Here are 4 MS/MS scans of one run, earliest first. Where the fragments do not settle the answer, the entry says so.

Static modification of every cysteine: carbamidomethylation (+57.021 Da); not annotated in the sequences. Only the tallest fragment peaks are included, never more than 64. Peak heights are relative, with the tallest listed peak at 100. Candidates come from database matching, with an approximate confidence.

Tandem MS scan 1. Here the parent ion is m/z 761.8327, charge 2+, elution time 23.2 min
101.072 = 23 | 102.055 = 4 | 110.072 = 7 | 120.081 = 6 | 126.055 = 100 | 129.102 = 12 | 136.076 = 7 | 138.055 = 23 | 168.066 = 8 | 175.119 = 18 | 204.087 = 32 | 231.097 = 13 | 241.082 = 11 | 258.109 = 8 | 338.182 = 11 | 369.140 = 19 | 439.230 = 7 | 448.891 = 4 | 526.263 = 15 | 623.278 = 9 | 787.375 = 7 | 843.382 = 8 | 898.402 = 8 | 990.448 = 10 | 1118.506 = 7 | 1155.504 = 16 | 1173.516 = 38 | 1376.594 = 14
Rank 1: not identified

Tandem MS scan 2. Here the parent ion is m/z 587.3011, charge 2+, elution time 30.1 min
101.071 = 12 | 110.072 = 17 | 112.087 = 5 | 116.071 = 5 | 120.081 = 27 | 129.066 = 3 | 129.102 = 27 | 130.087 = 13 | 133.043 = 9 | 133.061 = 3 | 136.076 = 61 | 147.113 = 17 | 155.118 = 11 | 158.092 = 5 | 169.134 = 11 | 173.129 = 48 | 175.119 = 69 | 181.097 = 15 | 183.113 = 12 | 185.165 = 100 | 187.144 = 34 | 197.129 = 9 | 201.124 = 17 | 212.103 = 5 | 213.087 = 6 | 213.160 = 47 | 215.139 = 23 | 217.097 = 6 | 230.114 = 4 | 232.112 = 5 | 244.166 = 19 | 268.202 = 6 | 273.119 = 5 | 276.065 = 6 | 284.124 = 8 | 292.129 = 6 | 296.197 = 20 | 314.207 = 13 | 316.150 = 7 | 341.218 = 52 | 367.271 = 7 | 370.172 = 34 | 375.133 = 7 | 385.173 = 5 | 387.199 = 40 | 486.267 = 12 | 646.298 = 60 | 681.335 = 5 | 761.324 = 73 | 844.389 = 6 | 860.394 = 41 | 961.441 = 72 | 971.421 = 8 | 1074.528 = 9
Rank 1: VLTVDCVPDR - 0.99
Marked peaks:
mz,ion
112.087,imm(R-NH3)
133.043,imm(C(cam))
158.092,y1-NH3
169.134,VP-CO internal
173.129,TV-CO internal
175.119,y1
183.113,TV-H2O internal
185.165,a2
187.144,LT-CO internal
197.129,VP internal
201.124,TV internal
213.087,PD internal
213.160,b2
215.139,LT internal
273.119,y2-NH3
276.065,DC internal
296.197,b3-H2O
314.207,b3
316.150,TVD internal
370.172,y3-NH3
375.133,VDC internal
387.199,y3
486.267,y4
646.298,y5
761.324,y6
860.394,y7
961.441,y8
1074.528,y9

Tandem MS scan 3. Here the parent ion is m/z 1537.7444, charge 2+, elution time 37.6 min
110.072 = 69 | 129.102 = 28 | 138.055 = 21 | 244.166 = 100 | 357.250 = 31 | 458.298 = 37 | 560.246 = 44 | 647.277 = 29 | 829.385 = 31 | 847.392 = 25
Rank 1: TSSFHSSLTEQDSKDNTYSLSSTLTLPK - 0.60
Marked peaks:
mz,ion
110.072,imm(H)
129.102,y1-H2O
244.166,y2
357.250,y3
458.298,y4
560.246,b5
647.277,b6
829.385,b8-H2O
847.392,b8

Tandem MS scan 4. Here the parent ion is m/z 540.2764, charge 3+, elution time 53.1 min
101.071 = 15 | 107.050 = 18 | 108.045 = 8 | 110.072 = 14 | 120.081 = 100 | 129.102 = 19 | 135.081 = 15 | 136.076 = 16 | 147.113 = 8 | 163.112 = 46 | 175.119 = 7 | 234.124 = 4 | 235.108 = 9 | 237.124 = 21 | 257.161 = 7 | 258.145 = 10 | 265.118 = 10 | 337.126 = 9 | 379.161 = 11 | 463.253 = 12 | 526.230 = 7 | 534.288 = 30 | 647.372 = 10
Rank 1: TYNFLADFLASTQK - 0.99
Marked peaks:
mz,ion
101.071,imm(Q)
120.081,imm(F)
129.102,y1-H2O
136.076,imm(Y)
147.113,y1
237.124,a2
257.161,y2-H2O
258.145,y2-NH3
265.118,b2
379.161,b3
463.253,y4
526.230,b4
534.288,y5
647.372,y6

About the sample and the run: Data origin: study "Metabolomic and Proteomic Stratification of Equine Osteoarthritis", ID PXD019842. The sample was obtained from Equus caballus. Synovial fluid treated with hyaluronidase and filtered; native or ProteoMiner-depleted; trypsin (plus Lys-C for depleted) digestion; nanoLC Q Exactive, 60, 90 or 120 min gradients. Sample details: material: synovial fluid; extract: native (no depletion). Proteins were proteolysed with trypsin. Acquisition instrument: Q Exactive.